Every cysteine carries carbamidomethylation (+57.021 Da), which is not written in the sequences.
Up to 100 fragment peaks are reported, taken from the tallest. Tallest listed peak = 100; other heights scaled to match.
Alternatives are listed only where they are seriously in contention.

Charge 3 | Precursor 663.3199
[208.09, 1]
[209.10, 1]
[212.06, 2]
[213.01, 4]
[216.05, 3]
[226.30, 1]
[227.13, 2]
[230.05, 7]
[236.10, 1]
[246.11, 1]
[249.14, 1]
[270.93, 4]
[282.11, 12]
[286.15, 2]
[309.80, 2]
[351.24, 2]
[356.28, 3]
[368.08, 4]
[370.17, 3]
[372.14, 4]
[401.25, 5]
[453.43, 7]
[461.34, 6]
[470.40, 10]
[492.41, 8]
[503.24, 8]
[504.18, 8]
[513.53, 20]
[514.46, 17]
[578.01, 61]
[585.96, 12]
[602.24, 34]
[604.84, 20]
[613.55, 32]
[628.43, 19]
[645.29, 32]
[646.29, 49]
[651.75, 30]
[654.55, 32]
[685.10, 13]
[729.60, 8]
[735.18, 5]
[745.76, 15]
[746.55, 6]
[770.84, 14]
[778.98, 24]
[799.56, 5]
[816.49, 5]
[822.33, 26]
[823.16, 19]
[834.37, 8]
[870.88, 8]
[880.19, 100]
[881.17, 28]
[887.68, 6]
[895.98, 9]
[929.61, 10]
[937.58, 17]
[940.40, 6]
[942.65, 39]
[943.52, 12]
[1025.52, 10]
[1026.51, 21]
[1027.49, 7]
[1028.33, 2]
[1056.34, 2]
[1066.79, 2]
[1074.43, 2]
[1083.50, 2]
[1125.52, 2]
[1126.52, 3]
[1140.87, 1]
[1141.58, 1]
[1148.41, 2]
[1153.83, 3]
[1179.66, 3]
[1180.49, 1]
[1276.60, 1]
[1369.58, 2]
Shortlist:
* NDDSW(+31.99)LASQHSLVSQLR - 85%
Molecular formula: C83H130N26O31 | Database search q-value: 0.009 | Protein match: Transformation/transcription domain-associated protein (TRRAP, Q9Y4A5) | Position in protein: 1652-1668 | Species: Homo sapiens | Order not shown by the fragments: W5-L6, S8-Q9, H10-L12, S14-R17
Fragment ions:
503.24 y4
602.24 y5
470.40 y8++
578.01 y10++
613.55 y11++
778.98 y13++
822.33 y14++
880.19 y15++
937.58 y16++
230.05 b2
834.37 b7
212.06 b2-H2O
213.01 b2-NH3
628.43 b11-H2O++

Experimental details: This one is from Homo sapiens. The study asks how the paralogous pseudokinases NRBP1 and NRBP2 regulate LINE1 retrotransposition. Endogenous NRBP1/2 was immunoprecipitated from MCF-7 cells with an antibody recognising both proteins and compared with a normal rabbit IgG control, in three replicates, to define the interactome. Conditions of this sample: strain: MCF-7; material: cells; extract: immunoprecipitate, in-gel trypsin digest. The digestion used trypsin. Fragment tolerance: 0.5 m/z.